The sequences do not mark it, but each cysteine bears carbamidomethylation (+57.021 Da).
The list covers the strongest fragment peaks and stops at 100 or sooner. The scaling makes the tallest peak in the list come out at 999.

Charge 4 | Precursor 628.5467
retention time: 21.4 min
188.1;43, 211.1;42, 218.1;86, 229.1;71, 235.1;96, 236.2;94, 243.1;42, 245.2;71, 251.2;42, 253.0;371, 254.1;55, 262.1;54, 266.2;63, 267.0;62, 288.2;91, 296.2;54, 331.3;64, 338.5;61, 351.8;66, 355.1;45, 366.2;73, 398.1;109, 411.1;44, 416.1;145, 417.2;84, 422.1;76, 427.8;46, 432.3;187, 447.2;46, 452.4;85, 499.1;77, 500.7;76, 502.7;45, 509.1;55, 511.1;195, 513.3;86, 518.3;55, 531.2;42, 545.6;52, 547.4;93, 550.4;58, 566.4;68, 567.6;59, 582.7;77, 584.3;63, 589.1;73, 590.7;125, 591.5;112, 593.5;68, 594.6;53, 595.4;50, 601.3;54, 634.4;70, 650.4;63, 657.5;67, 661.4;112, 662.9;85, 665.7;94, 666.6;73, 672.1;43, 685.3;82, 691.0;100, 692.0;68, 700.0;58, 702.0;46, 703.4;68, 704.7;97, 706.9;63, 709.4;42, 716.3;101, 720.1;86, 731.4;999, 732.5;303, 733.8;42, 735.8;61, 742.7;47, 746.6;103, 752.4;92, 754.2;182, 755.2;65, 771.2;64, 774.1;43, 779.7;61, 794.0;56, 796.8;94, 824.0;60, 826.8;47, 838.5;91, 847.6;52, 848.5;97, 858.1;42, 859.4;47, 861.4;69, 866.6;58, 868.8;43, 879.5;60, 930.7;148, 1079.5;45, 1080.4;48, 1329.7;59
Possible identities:
1) DHYDATYHKAEIHAQPSDKER (confidence 0.99)
Mods: none; Formula: C108H159N33O37; Theoretical neutral mass: 2510.1575 Da; Precursor mass error: +0.1 ppm; Explained intensity: 37%; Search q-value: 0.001; Precursor neutral mass: 2510.158 Da; Order not shown by the fragments: D1-H2, A5-T6, Y7-K9, A10-E11, I12-A14, K19-R21
Fragment assignments: 235.1 b2-H2O; 253.0 b2; 398.1 b3-H2O; 416.1 b3; 432.3 y3; 513.3 b4-H2O; 531.2 b4; 547.4 y4; 590.7 y10^2; 634.4 y5; 661.4 y17^3; 685.3 b6-H2O; 691.0 y12^2; 703.4 b6; 731.4 y6; 732.5 y6 isotope; 859.4 y7; 930.7 b16-H2O^2 or y8

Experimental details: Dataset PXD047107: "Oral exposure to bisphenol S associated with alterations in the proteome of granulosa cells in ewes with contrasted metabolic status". Origin (species): Ovis aries. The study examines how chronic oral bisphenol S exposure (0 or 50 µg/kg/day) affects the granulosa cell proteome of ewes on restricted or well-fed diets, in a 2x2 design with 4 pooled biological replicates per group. Conditions of this sample: strain: Ile-de-France; material: granulosa cells from preovulatory follicles; fraction: gel band 3. The digesting enzyme was trypsin. Instrument | LTQ Orbitrap Velos. Fragment m/z values are accurate only to about 0.5.